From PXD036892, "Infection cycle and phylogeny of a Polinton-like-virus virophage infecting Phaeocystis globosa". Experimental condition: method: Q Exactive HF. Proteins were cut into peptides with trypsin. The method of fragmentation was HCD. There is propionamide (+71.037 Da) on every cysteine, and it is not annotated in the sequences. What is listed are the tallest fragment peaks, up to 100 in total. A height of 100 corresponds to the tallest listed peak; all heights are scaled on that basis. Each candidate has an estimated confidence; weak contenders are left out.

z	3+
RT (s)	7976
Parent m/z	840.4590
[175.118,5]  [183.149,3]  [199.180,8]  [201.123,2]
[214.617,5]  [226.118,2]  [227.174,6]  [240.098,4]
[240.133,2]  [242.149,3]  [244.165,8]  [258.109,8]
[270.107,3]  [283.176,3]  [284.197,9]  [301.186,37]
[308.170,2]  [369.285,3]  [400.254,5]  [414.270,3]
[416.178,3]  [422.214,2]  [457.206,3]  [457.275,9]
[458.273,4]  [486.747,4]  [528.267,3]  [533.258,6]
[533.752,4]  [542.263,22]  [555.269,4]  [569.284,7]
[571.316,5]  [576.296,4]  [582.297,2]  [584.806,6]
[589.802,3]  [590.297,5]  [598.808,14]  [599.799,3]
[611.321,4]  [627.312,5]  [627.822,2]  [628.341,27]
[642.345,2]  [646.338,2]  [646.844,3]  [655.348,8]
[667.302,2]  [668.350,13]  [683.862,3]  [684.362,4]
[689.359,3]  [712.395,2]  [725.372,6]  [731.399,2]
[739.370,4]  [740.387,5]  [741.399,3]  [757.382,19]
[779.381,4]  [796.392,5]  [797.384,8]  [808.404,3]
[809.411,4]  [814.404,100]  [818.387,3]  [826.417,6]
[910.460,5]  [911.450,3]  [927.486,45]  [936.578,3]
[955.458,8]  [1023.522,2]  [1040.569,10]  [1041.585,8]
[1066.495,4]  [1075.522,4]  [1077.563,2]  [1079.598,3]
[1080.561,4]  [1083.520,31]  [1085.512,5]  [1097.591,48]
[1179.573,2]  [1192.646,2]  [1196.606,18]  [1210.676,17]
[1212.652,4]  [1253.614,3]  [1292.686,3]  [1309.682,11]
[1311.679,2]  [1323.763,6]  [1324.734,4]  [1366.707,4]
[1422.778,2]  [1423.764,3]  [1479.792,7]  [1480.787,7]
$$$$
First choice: LGHNFVGTEQILLGLIGEGNGVGPK
How sure: 99%
Not ruled out: none found
Modifications: none
Monoisotopic mass: 2518.3544 Da
Explained intensity: 79%
Bond coverage: 21 of 24
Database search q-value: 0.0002
From protein: Clp protease ATP binding subunit (clpC, A0A891ZQP2)
Protein positions: 23-47
Residues the ladder does not order: L1-H3, P24-K25
Annotation:
- 814.404: y9+
- 1097.591: y12+
- 927.486: y10+
- 301.186: y3+
- 1083.520: b10+
- 628.341: y7+
- 542.263: b10++
- 757.382: y8+
- 1196.606: b11+
- 1210.676: y13+
- 598.808: b11++
- 668.350: b6+
- 1309.682: b12+
- 1040.569: y11+
- 284.197: internal LLG
- 457.275: y5+
- 955.458: b9+
- 244.165: y2+
- 199.180: internal IL-CO
- 258.109: internal EQ
- 797.384: y9-NH3+
- 655.348: b12++
- 569.284: b5+
- 1480.787: b14+ 13C
- 1479.792: b14+
- 725.372: b7+
- 533.258: b10-H2O++
- 227.174: internal IL
- 826.417: b8+
- 1323.763: y14+
- 400.254: y4+
- 571.316: y6+
- 590.297: b11-NH3++
- 796.392: y9-H2O+
- 910.460: y10-NH3+
- 1080.561: y12-NH3+
- 240.098: internal EQ-H2O
- 1066.495: b10-NH3+
- 739.370: y8-H2O+
- 533.752: b10-NH3++
- 808.404: b8-H2O+
- 416.178: internal GTEQ
- 646.844: b12-H2O++ 13C
- 242.149: internal QI
- 283.176: y3-H2O+
- 589.802: b11-H2O++
- 308.170: b3+
- 646.338: b12-H2O++
- 1422.778: b13+
- 422.214: b4+
- 731.399: b14-H2O++
- 1179.573: b11-NH3+